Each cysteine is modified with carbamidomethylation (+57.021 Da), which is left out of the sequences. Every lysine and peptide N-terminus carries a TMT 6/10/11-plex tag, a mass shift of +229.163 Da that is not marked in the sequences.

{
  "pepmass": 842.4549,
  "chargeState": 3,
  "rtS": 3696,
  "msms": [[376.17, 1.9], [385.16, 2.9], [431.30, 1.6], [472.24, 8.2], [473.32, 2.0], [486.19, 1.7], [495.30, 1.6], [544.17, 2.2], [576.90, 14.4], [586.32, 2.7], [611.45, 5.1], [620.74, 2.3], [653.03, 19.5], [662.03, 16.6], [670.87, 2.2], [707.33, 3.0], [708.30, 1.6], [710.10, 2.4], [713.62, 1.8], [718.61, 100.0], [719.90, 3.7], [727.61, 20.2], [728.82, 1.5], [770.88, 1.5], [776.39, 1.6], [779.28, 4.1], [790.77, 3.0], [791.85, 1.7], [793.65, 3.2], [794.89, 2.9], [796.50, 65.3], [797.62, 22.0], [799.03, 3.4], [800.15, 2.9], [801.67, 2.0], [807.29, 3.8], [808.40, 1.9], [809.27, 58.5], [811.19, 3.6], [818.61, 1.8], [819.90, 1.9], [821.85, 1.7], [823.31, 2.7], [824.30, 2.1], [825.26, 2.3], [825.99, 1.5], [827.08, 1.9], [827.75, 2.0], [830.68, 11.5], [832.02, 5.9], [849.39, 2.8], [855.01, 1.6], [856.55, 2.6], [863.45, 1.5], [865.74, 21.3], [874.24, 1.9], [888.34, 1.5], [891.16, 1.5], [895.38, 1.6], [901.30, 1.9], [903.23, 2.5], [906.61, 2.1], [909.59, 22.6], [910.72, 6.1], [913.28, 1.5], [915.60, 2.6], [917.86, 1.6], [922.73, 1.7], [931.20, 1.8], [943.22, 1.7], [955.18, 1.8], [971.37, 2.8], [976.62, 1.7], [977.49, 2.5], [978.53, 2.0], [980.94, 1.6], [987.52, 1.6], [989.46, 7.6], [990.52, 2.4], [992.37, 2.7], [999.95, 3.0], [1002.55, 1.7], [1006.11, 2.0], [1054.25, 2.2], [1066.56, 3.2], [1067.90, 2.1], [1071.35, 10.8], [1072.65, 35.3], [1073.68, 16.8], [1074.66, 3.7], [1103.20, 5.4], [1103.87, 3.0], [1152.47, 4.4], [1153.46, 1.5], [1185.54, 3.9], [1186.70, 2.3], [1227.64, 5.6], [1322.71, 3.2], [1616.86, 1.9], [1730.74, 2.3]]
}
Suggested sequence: ELPDGTFYSTLYLPINSPLR
Estimated confidence: confident
PTMs: only the fixed ones; Elemental formula: C115[13C]4H182N25[15N]O34; Precursor error: +0.5 ppm; Bonds covered: 8 of 19; Species: Homo sapiens
Fragment annotation:
m/z 385.16: y3
m/z 472.24: y4 or b2
m/z 576.90: b8^2
m/z 586.32: y5
m/z 662.03: b10-H2O^2
m/z 670.87: b10^2
m/z 718.61: b11-H2O^2
m/z 727.61: b11^2
m/z 796.50: y7
m/z 797.62: y7 13C
m/z 809.27: b12^2
m/z 856.55: b13-H2O^2
m/z 865.74: b13^2
m/z 909.59: y8
m/z 910.72: y8 13C
m/z 971.37: b7-H2O
m/z 989.46: b7
m/z 990.52: b7 13C
m/z 1071.35: b17^2
m/z 1072.65: y9
m/z 1073.68: y9 13C
m/z 1152.47: b8
m/z 1153.46: b8 13C
m/z 1185.54: y10
m/z 1186.70: y10 13C

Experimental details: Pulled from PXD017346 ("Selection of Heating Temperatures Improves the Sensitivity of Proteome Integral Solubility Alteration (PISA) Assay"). Origin (species): Homo sapiens. Conditions of this sample: material: cell line lysate. The protein sample was treated with trypsin for digestion. Data were collected with CID fragmentation on Orbitrap Fusion. Fragment tolerance: 0.5 m/z.